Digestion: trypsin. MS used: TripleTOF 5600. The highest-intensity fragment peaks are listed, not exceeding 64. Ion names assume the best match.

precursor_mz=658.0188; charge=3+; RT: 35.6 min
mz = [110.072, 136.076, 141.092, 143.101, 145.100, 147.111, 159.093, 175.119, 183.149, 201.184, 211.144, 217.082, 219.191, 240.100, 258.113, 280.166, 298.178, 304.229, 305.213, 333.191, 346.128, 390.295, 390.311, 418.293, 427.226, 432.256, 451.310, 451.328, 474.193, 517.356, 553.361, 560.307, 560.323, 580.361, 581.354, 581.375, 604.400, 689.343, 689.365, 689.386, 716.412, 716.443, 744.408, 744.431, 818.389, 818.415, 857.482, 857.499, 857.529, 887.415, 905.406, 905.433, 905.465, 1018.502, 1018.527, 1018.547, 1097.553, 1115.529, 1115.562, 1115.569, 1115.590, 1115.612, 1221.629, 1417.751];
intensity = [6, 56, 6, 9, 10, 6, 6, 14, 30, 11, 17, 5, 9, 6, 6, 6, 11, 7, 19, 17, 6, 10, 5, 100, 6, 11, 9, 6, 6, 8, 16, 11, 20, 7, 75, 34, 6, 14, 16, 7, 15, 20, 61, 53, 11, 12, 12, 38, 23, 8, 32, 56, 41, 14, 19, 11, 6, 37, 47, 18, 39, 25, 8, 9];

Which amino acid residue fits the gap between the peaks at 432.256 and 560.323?
The residue mass of glutamine (Q) is 128.059, which matches the gap of 128.067.

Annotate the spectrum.
y1 = 175.119, y3 = 333.191, y4 = 432.256, y5 = 560.323, y6 = 689.365, y7 = 818.389, y8 = 905.433, y9 = 1018.527, y10 = 1115.569, b1 = 418.293, b2 = 581.354, b3 = 744.431, b4 = 857.499, y8-18 = 887.415, y10-18 = 1097.553, a1 = 390.295, a2 = 553.361, internal-LP-28 = 183.149, internal-LP = 211.144, internal-SE = 217.082, internal-PLS-18 = 280.166, internal-PLS = 298.178, internal-SEE = 346.128, imm(Y) = 136.076, cleaved tag = 305.213

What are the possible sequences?
[iTRAQ8plex]-IYYLPLSEEQVSAR - near certain, 99%

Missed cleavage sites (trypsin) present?
Zero missed sites.

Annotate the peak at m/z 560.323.
m/z 560.323, ion y5, the last 5 residues (QVSAR), charge 1+.

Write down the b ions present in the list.
b1, b2, b3 and b4.